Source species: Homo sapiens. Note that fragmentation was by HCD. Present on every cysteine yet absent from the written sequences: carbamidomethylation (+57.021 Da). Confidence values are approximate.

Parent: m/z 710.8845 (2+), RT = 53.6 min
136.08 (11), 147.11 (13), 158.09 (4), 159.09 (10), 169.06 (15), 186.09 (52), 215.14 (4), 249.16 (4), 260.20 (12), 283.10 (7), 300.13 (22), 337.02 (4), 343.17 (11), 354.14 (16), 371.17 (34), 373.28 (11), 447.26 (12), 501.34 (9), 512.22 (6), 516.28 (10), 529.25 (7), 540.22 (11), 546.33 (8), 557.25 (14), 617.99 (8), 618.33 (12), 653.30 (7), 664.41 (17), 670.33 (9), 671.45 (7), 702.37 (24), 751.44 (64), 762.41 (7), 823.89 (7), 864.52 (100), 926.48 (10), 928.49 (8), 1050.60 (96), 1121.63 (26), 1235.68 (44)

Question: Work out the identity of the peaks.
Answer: 147.11 -> y1 +K | 260.20 -> y2 +L | 373.28 -> y3 +L | 501.34 -> y4 +Q | 664.41 -> y5 +Y | 751.44 -> y6 +S | 864.52 -> y7 +L | 1050.60 -> y8 +W | 1121.63 -> y9 +A | 1235.68 -> y10 +N | 186.09 -> b2 +GQ | 300.13 -> b3 +N | 371.17 -> b4 +A | 557.25 -> b5 +W | 670.33 -> b6 +L | 169.06 -> b2-NH3 | 283.10 -> b3-NH3 | 354.14 -> b4-NH3 | 540.22 -> b5-NH3 | 653.30 -> b6-NH3 | 158.09 -> a2 | 343.17 -> a4 | 529.25 -> a5 | 702.37 -> precursor-NH3^2+ | 136.08 -> imm Y | 159.09 -> imm W

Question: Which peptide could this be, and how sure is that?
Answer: GQNAWLSYQLLK - very strong

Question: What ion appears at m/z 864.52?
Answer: m/z 864.52 is labelled y7, which refers to the last 7 residues (LSYQLLK), charge 1+.